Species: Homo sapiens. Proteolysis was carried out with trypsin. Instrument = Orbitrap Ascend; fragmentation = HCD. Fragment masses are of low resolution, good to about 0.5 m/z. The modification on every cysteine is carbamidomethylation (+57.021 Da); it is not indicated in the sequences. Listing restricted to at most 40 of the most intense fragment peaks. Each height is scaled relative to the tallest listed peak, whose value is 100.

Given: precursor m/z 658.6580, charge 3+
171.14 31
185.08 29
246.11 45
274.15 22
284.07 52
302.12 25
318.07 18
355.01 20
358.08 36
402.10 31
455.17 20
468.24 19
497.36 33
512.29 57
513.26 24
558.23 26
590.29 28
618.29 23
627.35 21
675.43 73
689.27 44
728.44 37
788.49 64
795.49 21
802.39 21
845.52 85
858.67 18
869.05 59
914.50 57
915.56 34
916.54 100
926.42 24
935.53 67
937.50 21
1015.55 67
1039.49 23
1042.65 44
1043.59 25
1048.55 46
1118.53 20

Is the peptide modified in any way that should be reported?
Yes, the following: a heavy SILAC label on K2 and a heavy SILAC label on K16.

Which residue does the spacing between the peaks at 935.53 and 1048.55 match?
Between the peaks lies a gap of 113.02, matching leucine or isoleucine (L/I), for which the residue mass is 113.08.

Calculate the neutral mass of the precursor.
Using (m/z − 1.00728) × 3, the mass is 1972.952 Da.

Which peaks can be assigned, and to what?
512.29: y4; 675.43: y5 +Y; 788.49: y6 +I; 935.53: y7 +F; 468.24: y7 2+; 1048.55: y8 +L; 590.29: y9 2+ +M; 869.05: y14 2+; 795.49: b7; 926.42: b8 +M; 1039.49: b9 +L; 513.26: y4 isotope

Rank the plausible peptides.
TK(+8.01)PSDEEMLFIYGHYK(+8.01)
Reliability: 0.99

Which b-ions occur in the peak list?
b7, b8 and b9.

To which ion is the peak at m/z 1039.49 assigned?
That peak, m/z 1039.49, is b9: the first 9 residues (TKPSDEEML), charge 1+.